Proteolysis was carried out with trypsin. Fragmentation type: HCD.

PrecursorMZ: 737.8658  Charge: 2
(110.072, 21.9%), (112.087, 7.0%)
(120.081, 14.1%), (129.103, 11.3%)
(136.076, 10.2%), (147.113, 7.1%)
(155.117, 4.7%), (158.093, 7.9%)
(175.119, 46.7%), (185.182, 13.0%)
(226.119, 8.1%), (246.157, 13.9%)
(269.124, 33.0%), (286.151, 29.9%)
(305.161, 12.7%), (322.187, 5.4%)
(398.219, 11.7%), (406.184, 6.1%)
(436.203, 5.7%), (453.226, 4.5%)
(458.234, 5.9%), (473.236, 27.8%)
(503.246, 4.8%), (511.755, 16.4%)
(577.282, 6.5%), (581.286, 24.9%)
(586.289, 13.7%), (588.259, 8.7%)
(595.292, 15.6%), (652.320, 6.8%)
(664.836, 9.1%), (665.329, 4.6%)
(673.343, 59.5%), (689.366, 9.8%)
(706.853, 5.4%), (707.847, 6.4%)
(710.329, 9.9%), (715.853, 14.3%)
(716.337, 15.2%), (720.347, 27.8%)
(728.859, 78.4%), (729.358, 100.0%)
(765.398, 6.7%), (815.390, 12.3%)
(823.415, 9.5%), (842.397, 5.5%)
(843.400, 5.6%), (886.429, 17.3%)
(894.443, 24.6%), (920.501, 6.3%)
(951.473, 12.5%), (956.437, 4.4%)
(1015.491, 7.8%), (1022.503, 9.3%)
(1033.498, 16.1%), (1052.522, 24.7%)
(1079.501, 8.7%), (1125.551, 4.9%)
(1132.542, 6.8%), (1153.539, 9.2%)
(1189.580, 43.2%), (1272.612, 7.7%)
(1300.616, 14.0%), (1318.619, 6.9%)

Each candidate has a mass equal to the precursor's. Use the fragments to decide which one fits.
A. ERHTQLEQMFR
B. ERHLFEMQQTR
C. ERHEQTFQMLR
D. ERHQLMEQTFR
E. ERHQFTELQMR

A, ERHTQLEQMFR. How many b and y ions match? 19 for A, 7 for B, 8 for C, 10 for D and 7 for E.

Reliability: 0.99
Annotated peaks:
mz,ion
729.358,p-NH3++
728.859,p-H2O++
673.343,y10++
175.119,y1
1189.580,y9
269.124,b2-NH3
286.151,b2
581.286,y4
1052.522,y8
894.443,b7
110.072,H immonium
511.755,b8++
595.292,y9++
120.081,F immonium
1300.616,b10
586.289,y9-H2O++
305.161,y2-NH3
951.473,y7
710.329,y5
823.415,y6
1022.503,b8
1153.539,b9
664.836,y10-NH3++
158.093,y1-NH3
1272.612,a10
112.087,R-NH3 immonium
652.320,b5
765.398,b6
406.184,b3-NH3
436.203,y3-NH3
322.187,y2
1125.551,a9
503.246,b8-NH3++
453.226,y3